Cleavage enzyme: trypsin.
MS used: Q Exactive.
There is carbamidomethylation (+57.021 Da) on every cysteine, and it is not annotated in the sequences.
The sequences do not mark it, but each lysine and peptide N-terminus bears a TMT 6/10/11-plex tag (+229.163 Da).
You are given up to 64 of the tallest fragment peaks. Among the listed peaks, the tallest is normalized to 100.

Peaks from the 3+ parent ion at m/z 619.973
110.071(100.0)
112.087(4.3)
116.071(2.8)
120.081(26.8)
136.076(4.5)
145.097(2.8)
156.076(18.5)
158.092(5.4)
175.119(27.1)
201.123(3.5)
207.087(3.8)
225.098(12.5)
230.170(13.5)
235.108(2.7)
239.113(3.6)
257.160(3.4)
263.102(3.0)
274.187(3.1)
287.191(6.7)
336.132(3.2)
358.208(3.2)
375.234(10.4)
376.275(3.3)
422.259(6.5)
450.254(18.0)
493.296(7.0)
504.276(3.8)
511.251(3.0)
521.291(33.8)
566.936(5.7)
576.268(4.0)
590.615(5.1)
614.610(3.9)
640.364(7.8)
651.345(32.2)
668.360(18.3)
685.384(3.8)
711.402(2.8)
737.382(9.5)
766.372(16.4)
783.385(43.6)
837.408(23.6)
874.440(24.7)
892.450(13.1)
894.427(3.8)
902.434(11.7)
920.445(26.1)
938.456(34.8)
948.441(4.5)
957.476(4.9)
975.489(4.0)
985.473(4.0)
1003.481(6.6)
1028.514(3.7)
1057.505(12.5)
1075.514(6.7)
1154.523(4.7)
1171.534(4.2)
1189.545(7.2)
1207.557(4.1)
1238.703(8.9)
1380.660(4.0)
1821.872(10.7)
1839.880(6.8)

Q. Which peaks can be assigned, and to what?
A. 175.119 (y1), 274.187 (y2), 375.234 (y3), 504.276 (y4), 651.345 (y5), 766.372 (y6), 837.408 (y7), 938.456 (y8), 1075.514 (y9), 287.191 (b1), 450.254 (b2), 521.291 (b3), 668.360 (b4), 783.385 (b5), 920.445 (b6), 511.251 (b7++), 1207.557 (b9), 158.092 (y1-NH3), 257.160 (y2-NH3), 358.208 (y3-NH3), 1057.505 (y9-H2O), 902.434 (b6-H2O), 1003.481 (b7-H2O), 1189.545 (b9-H2O), 422.259 (a2), 493.296 (a3), 640.364 (a4), 892.450 (a6), 201.123 (int TV), 235.108 (int YA), 239.113 (int HT), 263.102 (int FN[+0.9840]), 110.071 (imm(H)), 112.087 (imm(R-NH3)), 120.081 (imm(F)), 136.076 (imm(Y)), 230.170 (cleaved tag)

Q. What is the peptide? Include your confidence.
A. GYAFN[+0.9840]HTADFETVR
Reliability: 0.99

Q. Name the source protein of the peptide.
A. Uncharacterized protein (NEMVEDRAFT_v1g186733, A7S7W1), residues 201 to 214.

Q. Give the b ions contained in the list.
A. b1, b2, b3, b4, b5, b6, b7 and b9.